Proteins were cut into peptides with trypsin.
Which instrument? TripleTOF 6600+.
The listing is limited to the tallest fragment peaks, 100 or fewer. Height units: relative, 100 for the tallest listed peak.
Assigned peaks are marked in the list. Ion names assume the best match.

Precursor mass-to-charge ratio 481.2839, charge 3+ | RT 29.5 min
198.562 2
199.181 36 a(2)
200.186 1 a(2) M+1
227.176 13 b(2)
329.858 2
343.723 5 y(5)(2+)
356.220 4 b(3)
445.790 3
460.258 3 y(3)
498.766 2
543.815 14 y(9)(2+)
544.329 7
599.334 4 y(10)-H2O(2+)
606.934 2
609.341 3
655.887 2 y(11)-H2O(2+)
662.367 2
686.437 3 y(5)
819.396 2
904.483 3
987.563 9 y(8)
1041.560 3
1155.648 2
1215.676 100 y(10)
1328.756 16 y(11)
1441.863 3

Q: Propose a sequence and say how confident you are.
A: LIEVVSDLLRER
Chance of being right: 99%